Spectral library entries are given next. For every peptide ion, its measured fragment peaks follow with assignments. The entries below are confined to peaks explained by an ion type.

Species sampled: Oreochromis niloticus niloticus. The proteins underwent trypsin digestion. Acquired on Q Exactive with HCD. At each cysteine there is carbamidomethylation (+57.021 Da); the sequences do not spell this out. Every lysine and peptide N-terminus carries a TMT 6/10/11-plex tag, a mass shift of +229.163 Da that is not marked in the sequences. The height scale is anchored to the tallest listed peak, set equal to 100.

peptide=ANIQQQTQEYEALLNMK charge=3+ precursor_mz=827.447
101.071 [28] = immonium Q
102.055 [13] = immonium E
136.076 [55] = immonium Y
157.133 [5] = internal-AL-CO
185.128 [5] = internal-AL
201.087 [8] = internal-EA
212.103 [13] = internal-QT-H2O
228.134 [5] = internal-NI
230.113 [27] = internal-QT
230.170 [62] = tag ion
240.098 [18] = internal-QE-H2O
257.124 [12] = internal-QQ
258.108 [25] = internal-QE
265.118 [15] = internal-EY-CO
273.212 [4] = a1
275.102 [10] = internal-EY-H2O
293.113 [30] = internal-EY
301.207 [11] = b1
340.161 [8] = internal-QQT-H2O
341.145 [6] = internal-TQE-H2O
358.171 [4] = internal-QQT
359.156 [18] = internal-TQE
364.150 [15] = internal-YEA
376.275 [83] = y1
404.145 [9] = internal-EYE-H2O
415.250 [33] = b2
421.173 [5] = internal-QEY
422.153 [4] = internal-EYE
500.339 [15] = a3
507.316 [46] = y2
528.334 [45] = b3
604.332 [11] = y3-NH3
621.359 [100] = y3
628.397 [6] = a4
656.393 [81] = b4
717.417 [6] = y4-NH3
734.443 [64] = y4
756.456 [7] = a5
784.451 [51] = b5
847.527 [25] = y5
884.514 [7] = a6
895.483 [4] = b6-NH3
912.509 [49] = b6
918.563 [21] = y6
995.545 [6] = b7-H2O
1013.556 [28] = b7
1030.584 [5] = y7-NH3
1047.605 [11] = y7
1123.599 [4] = b8-H2O
1141.616 [16] = b8
1210.668 [9] = y8
1270.658 [21] = b9
1339.717 [4] = y9
How sure: secure, 99%

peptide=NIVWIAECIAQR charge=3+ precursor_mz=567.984
101.071 [10] = immonium Q
102.055 [17] = immonium E
112.087 [7] = immonium R-NH3
133.043 [16] = immonium C(cam)
157.133 [7] = internal-IA-CO
158.092 [9] = y1-NH3
159.091 [94] = immonium W
173.092 [9] = internal-AE-CO
175.119 [63] = y1
185.128 [6] = internal-IA
200.103 [6] = internal-AQ
201.087 [8] = internal-AE
230.170 [51] = tag ion
246.127 [14] = internal-CI-CO
272.069 [5] = internal-EC-H2O
272.176 [7] = internal-WI-CO
274.122 [5] = internal-CI
286.151 [10] = y2-NH3
290.079 [5] = internal-EC
300.170 [2] = internal-WI
303.177 [12] = y2
344.213 [34] = b1
357.188 [5] = y3-NH3
361.118 [13] = internal-AEC
374.214 [27] = y3
429.302 [21] = a2
457.296 [74] = b2
487.299 [18] = y4
528.371 [7] = a3
539.338 [12] = b3-NH3
556.365 [100] = b3
647.329 [34] = y5
714.452 [10] = a4
742.445 [55] = b4
776.371 [24] = y6
847.407 [53] = y7
855.528 [8] = b5
926.564 [4] = b6
960.490 [7] = y8
1146.565 [4] = y9
How sure: secure, 99%

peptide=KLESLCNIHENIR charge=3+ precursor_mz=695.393
102.056 [7] = immonium E
110.072 [100] = immonium H
112.087 [8] = immonium R-NH3
133.043 [14] = immonium C(cam)
158.093 [10] = y1-NH3
175.119 [77] = y1
230.171 [97] = tag ion
267.109 [10] = internal-HE
271.177 [6] = y2-NH3
275.082 [7] = internal-CN
288.204 [12] = y2
294.218 [17] = b1^2
334.678 [19] = y5^2
350.760 [10] = b2^2
381.153 [5] = internal-HEN
385.221 [8] = y3-NH3
402.247 [31] = y3
415.282 [58] = b3^2
458.798 [41] = b4^2
494.237 [7] = internal-NIHE
515.340 [22] = b5^2
531.290 [27] = y4
587.429 [8] = b1
595.356 [38] = b6^2
651.322 [6] = y5-NH3
652.377 [77] = b7^2
668.349 [54] = y5
689.392 [16] = prec-H2O^3
689.722 [43] = prec-NH3^3
708.919 [30] = b8^2
777.448 [9] = b9^2
781.436 [14] = y6
829.558 [8] = b3
841.971 [9] = b10^2
877.474 [5] = y7-H2O
878.445 [5] = y7-NH3
895.476 [24] = y7
898.992 [9] = b11^2
916.588 [7] = b4
1029.670 [5] = b5
1055.506 [27] = y8
1168.592 [7] = y9
1255.622 [18] = y10
1303.748 [11] = b7
1384.667 [8] = y11
1416.830 [7] = b8
1497.748 [9] = y12
How sure: secure, 99%

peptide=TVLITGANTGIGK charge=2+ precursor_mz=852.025
185.165 [2] = internal-VL-CO
213.160 [2] = internal-VL
215.139 [1] = internal-IT
216.097 [2] = internal-NT
230.170 [100] = tag ion
303.223 [17] = a1
331.217 [59] = b1
343.198 [1] = internal-ITGA
344.157 [3] = internal-TGAN
358.265 [3] = y1-H2O
376.275 [25] = y1
402.291 [16] = a2
412.275 [7] = b2-H2O
430.286 [72] = b2
433.297 [53] = y2
515.375 [9] = a3
525.360 [2] = b3-H2O
543.370 [88] = b3
546.381 [10] = y3
603.402 [22] = y4
628.460 [7] = a4
656.454 [44] = b4
686.441 [2] = y5-H2O
704.450 [14] = y5
739.491 [2] = b5-H2O
757.502 [18] = b5
796.514 [2] = b6-H2O
801.467 [3] = y6-NH3
814.523 [10] = b6
818.493 [14] = y6
843.021 [6] = prec-H2O^2
843.519 [9] = prec-NH3^2
857.563 [2] = a7
885.561 [10] = b7
889.530 [8] = y7
928.536 [2] = y8-H2O
929.531 [2] = y8-NH3
946.550 [26] = y8
999.604 [6] = b8
1029.588 [3] = y9-H2O
1030.578 [2] = y9-NH3
1047.598 [40] = y9
1100.656 [4] = b9
1139.651 [2] = b10-H2O
1142.669 [2] = y10-H2O
1143.661 [2] = y10-NH3
1157.669 [3] = b10
1160.682 [20] = y10
1242.755 [2] = a11
1256.746 [2] = y11-NH3
1270.758 [5] = b11
1273.767 [12] = y11
1327.774 [2] = b12
1372.836 [7] = y12
How sure: secure, 99%